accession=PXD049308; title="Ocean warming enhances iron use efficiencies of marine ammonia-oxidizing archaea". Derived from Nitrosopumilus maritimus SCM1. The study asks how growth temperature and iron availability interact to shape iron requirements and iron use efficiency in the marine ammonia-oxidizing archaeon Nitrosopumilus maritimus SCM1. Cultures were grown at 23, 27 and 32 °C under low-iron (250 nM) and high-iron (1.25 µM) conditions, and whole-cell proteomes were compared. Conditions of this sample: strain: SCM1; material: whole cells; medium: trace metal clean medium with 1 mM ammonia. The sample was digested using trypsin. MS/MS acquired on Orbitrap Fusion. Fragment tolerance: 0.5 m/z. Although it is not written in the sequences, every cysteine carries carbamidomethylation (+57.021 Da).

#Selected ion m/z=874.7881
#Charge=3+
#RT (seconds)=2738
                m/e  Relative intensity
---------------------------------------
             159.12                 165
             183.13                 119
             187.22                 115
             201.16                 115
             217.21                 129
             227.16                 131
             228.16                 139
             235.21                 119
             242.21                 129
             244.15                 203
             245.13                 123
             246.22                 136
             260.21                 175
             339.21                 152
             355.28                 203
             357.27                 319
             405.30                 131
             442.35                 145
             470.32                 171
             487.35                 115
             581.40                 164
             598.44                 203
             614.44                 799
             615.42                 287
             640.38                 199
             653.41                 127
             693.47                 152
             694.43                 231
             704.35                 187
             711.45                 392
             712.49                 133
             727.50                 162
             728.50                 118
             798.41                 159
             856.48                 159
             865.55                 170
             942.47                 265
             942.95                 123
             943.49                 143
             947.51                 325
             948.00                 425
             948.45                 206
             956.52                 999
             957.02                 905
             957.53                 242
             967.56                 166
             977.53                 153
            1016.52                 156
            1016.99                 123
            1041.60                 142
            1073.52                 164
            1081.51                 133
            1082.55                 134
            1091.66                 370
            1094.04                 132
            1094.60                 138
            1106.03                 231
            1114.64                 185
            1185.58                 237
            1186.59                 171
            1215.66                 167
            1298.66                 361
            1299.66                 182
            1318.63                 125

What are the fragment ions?
956.52 -> y19(2+); 614.44 -> y5; 711.45 -> b6; 947.51 -> y19-H2O(2+); 357.27 -> b3; 615.42 -> y5 13C; 694.43 -> b6-NH3; 598.44 -> b5; 244.15 -> b2; 704.35 -> b14(2+); 1114.64 -> y10; 260.21 -> y2; 470.32 -> b4; 1215.66 -> y11; 159.12 -> immonium W; 727.50 -> y6; 856.48 -> y7; 693.47 -> b6-H2O; 339.21 -> b3-H2O; 442.35 -> a4; 712.49 -> b6 13C; 227.16 -> b2-NH3; 242.21 -> y2-H2O

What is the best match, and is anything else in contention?
ENILQIPPTSAGEGTGSNEIPAWIK
Confidence: confident
Alternatives: -

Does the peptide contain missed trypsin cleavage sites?
There are none.

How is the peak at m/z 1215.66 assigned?
For m/z 1215.66, the assignment is y11: the last 11 residues (TGSNEIPAWIK), charge 1+.

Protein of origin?
Peptidase (Nmar_1648, A9A1M9), residues 515 to 539.

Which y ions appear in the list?
y2, y5, y6, y7, y10, y11 and y19.